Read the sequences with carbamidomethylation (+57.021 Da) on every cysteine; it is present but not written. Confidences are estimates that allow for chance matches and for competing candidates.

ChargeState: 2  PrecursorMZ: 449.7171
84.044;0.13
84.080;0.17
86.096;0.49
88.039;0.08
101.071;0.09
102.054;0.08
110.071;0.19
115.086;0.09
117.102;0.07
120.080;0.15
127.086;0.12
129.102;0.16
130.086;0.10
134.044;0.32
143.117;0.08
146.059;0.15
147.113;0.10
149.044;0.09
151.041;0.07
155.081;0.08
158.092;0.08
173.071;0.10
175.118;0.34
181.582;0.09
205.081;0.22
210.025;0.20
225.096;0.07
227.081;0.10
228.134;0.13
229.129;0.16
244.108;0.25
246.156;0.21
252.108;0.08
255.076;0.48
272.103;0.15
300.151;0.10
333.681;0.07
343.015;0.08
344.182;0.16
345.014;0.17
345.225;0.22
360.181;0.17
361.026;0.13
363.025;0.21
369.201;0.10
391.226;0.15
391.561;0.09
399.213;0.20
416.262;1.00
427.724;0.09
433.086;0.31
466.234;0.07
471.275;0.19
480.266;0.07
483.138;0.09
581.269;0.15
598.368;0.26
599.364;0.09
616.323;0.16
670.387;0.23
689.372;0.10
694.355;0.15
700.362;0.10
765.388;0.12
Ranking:
#1 LSHNELAD 25%
Precursor neutral mass: 897.420 Da
Ion assignments: 84.044 = Imm-E-H2O, 86.096 = Imm-L/I, 88.039 = Imm-D, 102.054 = Imm-E, 110.071 = Imm-H, 134.044 = y1, 205.081 = y2, 300.151 = y3-H2O, 581.269 = b5, 694.355 = b6, 765.388 = b7

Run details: Biological source: Homo sapiens. Conditions of this sample: material: sural nerve tissue, fresh frozen; extract: RIPA buffer then 8 M urea, Bullet Blender; dose: 600 µg tissue. Digestion enzyme: trypsin. The fragmentation method was HCD, and the measurements were made on Orbitrap Eclipse.